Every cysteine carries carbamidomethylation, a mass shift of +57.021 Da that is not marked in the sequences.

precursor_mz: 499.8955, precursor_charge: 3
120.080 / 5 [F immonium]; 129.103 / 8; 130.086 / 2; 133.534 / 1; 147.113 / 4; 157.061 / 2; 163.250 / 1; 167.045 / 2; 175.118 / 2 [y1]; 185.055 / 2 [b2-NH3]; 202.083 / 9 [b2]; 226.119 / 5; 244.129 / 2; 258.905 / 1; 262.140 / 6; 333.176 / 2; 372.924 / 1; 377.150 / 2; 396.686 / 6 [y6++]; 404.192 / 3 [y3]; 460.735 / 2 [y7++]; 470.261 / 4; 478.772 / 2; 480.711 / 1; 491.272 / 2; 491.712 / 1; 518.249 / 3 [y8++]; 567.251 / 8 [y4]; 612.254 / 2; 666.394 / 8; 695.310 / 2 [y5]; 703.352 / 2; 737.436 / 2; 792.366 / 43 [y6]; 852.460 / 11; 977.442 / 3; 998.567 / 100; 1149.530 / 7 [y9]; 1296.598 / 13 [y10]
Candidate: SNFNDKPQYNDR
Confidence in the match: 0.99
Also possible: nothing close
Calculated monoisotopic mass: 1496.6644 Da; Protein match: Myb-like protein W (LOC113493829, A0A7E5VHD0); Location: 423-434; Neutral mass: 1496.665 Da

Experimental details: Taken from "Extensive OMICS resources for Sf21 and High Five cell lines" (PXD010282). The study covers Spodoptera frugiperda and Trichoplusia ni. The sample: strain: High Five; material: cells; extract: tryptic peptides, high pH reversed-phase prefractionated; method: MaxQuant Andromeda peak list, HCD FTMS. Protease for the digest: trypsin. Note that fragments of known charge are reported as if singly charged.